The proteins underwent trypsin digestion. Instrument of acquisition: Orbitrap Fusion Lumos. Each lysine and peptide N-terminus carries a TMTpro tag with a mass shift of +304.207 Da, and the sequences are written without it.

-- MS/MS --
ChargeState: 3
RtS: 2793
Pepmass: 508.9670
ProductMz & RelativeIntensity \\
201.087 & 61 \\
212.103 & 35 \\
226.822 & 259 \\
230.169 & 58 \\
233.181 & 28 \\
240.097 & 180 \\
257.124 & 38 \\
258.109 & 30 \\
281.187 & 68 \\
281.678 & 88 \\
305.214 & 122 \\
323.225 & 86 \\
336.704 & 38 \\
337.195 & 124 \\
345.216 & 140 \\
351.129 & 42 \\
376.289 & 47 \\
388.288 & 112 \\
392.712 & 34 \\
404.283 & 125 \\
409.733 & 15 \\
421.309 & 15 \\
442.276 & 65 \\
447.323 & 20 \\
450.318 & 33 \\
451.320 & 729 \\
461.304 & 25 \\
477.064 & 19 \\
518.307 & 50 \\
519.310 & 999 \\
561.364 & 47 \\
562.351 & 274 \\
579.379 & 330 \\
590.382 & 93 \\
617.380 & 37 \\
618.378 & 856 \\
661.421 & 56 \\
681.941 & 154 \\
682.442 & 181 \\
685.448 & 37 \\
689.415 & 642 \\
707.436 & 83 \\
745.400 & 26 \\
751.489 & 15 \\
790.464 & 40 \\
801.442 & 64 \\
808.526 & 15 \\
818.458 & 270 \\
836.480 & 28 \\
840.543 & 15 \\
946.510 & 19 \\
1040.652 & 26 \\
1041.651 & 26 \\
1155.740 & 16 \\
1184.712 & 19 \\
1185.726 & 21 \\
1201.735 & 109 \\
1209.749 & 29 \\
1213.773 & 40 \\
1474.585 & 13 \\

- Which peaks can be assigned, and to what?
  451.320 → y1
579.379 → y2
707.436 → y3
836.480 → y4
404.283 → b1
519.310 → b2
618.378 → b3
689.415 → b4
818.458 → b5
946.510 → b6
561.364 → y2-H2O
562.351 → y2-NH3
281.678 → y2-NH3^2+
376.289 → a1
590.382 → a3
661.421 → a4
790.464 → a5
201.087 → internal AE
240.097 → internal EQ-H2O
257.124 → internal QQ
258.109 → internal EQ
305.214 → cleaved tag

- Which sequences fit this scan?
    VDVAEQQK (99%)

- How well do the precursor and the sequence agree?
  The error is -0.8 ppm relative to the theoretical m/z of 508.9674.

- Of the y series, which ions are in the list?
  y1, y2, y3 and y4.

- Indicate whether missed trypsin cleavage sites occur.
  Missed sites: 0.